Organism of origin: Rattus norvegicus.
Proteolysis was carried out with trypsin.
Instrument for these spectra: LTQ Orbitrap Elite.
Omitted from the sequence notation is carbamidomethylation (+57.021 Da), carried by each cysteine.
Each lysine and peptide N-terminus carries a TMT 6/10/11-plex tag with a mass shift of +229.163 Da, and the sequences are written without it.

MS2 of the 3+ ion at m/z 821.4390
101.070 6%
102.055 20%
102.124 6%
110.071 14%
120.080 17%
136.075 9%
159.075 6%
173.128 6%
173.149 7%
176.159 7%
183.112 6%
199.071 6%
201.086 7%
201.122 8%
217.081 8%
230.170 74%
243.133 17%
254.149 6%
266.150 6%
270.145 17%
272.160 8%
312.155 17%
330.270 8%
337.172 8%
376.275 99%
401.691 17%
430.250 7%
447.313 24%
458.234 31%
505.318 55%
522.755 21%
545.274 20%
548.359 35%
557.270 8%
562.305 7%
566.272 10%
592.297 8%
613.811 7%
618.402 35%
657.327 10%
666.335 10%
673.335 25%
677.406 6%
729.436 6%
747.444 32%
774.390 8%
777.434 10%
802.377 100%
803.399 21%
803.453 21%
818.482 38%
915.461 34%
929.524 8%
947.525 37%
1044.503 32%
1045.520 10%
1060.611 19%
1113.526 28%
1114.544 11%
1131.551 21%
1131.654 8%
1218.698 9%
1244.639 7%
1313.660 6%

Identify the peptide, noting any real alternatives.
* AEDQELESLSAIEAELEK (confidence 0.99)

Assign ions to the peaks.
376.275: y_1
505.318: y_2
618.402: y_3
747.444: y_4
818.482: y_5
947.525: y_6
1060.611: y_7
1131.654: y_8
430.250: b_2
545.274: b_3
673.335: b_4
802.377: b_5
915.461: b_6
1044.503: b_7
729.436: y_4-H2O
1113.526: b_8-H2O
159.075: internal SA
173.128: internal SL-CO
183.112: internal SL-H2O
199.071: internal ES-H2O
201.086: internal EA
201.122: internal SL
217.081: internal ES
243.133: internal EL
254.149: internal LSA-H2O
272.160: internal LSA
101.070: Imm-Q
102.055: Imm-E
230.170: tag ion